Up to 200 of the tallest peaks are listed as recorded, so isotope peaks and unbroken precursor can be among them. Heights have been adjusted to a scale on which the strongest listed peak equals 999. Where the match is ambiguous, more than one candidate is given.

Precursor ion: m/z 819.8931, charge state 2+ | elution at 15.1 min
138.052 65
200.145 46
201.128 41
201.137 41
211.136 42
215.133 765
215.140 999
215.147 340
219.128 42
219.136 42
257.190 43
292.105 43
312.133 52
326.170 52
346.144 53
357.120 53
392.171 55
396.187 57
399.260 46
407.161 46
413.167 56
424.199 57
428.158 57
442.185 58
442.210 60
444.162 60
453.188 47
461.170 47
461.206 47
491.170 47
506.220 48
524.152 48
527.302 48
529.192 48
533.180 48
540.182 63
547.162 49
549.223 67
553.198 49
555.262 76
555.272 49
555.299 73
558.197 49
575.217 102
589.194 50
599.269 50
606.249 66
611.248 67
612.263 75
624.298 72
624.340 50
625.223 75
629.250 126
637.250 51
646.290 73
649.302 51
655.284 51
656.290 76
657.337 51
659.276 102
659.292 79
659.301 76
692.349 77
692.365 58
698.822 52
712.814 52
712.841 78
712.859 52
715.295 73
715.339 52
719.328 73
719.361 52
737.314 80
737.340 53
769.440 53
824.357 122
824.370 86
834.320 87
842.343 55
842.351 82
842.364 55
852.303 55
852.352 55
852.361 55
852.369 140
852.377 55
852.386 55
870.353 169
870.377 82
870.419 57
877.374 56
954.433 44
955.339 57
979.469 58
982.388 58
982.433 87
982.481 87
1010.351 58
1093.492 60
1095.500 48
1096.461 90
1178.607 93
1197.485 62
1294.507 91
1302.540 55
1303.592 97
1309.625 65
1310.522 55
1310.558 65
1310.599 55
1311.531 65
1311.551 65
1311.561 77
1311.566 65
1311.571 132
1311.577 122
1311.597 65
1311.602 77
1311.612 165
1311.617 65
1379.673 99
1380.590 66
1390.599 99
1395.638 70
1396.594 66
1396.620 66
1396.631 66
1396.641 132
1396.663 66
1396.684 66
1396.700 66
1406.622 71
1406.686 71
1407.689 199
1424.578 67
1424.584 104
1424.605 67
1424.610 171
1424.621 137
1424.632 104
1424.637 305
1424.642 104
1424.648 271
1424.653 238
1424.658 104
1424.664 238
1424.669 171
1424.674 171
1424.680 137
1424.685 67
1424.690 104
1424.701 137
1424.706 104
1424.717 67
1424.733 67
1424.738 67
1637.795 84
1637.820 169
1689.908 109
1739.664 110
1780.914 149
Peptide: NSQMNASHPETNLPV, 0.99
Molecular formula: C67H107N21O25S; Monoisotopic mass: 1637.7468 Da; Precursor mass error: +15.2 ppm; Share of listed intensity explained: 21%; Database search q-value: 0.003; Source protein: Phospholipid scramblase 1 (PLSCR1, O15162); Position in protein: 5-19; Taxon: Homo sapiens; Neutral mass: 1637.772 Da; Order not fixed by the main ion series: N1-S2, A6-H8, P9-E10, P14-V15
Interpreted peaks:
ion	m/z
y2	215.14
b8	870.35
b8-H2O	852.37
b13	1424.62
b6-NH3	629.25
b5	575.22
y11	1178.61
b12-NH3	1294.51
b10	1096.46
b13++	712.84
b12++	656.29
y12-H2O++	646.29
y13++	719.33
b7-H2O	715.30
b13-H2O	1406.62
a13	1396.63
b12	1311.53
y12	1309.63
b11	1197.49
b4-NH3	444.16
a8	842.36
y7	769.44
b3-H2O	312.13
b11++	599.27
b5-NH3	558.20
internal PETNL	555.27
b4	461.17

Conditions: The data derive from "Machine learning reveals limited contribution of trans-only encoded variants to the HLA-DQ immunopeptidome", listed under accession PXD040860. The sample material stems from Homo sapiens. Was there a digestion step? No, the peptides were measured without protease treatment. The spectra were recorded on TripleTOF 5600.